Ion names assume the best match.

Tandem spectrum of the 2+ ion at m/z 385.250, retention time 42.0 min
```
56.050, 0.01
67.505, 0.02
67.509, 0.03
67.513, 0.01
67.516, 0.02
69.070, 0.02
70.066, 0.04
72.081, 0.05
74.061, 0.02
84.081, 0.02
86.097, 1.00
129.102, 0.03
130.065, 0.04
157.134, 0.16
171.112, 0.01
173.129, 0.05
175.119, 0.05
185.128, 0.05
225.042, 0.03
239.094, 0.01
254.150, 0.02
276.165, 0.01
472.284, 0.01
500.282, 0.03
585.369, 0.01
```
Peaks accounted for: 175.119 (y1 +R), 472.284 (y4 +PSL), 585.369 (y5 +L), 185.128 (b2 +AL), 157.134 (a2), 70.066 (imm P), 86.097 (imm L/I)
Best candidate: ALLPSLR
Conf.: tentative, 40%
Alternative assignments: ALLPSIR (tentative, 40%)
Neutral mass: 768.485 Da

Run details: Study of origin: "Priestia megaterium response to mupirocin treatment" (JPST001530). The sample was prepared from Priestia megaterium NBRC 15308 = ATCC 14581. Experimental condition: strain: NBRC 15308 (ATCC 14581). Proteolysis was carried out with trypsin. Data acquired on Q Exactive.